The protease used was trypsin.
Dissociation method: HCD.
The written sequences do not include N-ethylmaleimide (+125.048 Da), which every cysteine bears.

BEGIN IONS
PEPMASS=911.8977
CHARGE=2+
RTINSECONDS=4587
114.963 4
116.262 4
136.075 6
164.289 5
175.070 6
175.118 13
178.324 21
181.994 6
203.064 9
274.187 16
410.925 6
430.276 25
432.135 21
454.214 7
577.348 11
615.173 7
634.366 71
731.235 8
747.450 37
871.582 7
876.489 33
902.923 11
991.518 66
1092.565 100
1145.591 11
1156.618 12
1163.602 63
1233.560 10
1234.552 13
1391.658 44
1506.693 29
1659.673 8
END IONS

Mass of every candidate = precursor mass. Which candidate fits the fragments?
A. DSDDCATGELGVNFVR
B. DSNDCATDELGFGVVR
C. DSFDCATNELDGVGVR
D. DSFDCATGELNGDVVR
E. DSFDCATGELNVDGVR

B: DSNDCATDELGFGVVR. Matching b and y ions: 4 for A, 15 for B, 4 for C, 3 for D and 3 for E.

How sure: 0.99
Marked peaks:
m/z 175.118: y1 +R
m/z 274.187: y2 +V
m/z 430.276: y4 +GV
m/z 577.348: y5 +F
m/z 634.366: y6 +G
m/z 747.450: y7 +L
m/z 876.489: y8 +E
m/z 991.518: y9 +D
m/z 1092.565: y10 +T
m/z 1163.602: y11 +A
m/z 1391.658: y12 +C
m/z 1506.693: y13 +D
m/z 203.064: b2 +DS
m/z 432.135: b4 +ND
m/z 731.235: b6 +CA
m/z 1145.591: y11-H2O
m/z 175.070: a2